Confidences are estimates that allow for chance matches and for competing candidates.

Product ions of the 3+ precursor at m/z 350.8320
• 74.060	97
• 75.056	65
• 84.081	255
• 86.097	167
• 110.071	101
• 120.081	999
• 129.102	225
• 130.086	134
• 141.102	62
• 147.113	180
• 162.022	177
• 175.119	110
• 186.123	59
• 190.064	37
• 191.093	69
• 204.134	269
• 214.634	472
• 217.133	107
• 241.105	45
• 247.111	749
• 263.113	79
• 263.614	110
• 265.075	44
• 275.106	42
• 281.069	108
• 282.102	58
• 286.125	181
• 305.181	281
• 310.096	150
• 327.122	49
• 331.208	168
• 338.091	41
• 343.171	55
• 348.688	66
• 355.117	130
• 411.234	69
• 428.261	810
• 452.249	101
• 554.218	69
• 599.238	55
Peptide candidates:
* C(cam)H(cam)PFFTGK: uncertain, 50%
* (cam)-C(cam)HPFFTGK: outside chance, 25%
* something else: outside chance, 25%
The fragments leave the site open.
Measured neutral mass: 1049.474 Da
Peak annotations (top candidate):
• 74.060	97 y1++
• 75.056	65 n/a
• 84.081	255 imm K-NH3
• 86.097	167 n/a
• 110.071	101 imm H
• 120.081	999 imm F
• 129.102	225 y1-H2O+
• 130.086	134 y1-NH3+
• 141.102	62 n/a
• 147.113	180 y1+
• 162.022	177 n/a
• 175.119	110 n/a
• 186.123	59 y2-H2O+
• 190.064	37 n/a
• 191.093	69 n/a
• 204.134	269 y2+
• 214.634	472 n/a
• 217.133	107 n/a
• 241.105	45 n/a
• 247.111	749 n/a
• 263.113	79 n/a
• 263.614	110 n/a
• 265.075	44 n/a
• 275.106	42 n/a
• 281.069	108 n/a
• 282.102	58 n/a
• 286.125	181 n/a
• 305.181	281 y3+
• 310.096	150 n/a
• 327.122	49 a2+
• 331.208	168 n/a
• 338.091	41 n/a
• 343.171	55 n/a
• 348.688	66 y6++
• 355.117	130 b2+
• 411.234	69 n/a
• 428.261	810 n/a
• 452.249	101 y4+
• 554.218	69 n/a
• 599.238	55 b4+

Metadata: Proteins were cut into peptides with trypsin. The data were collected using HCD fragmentation.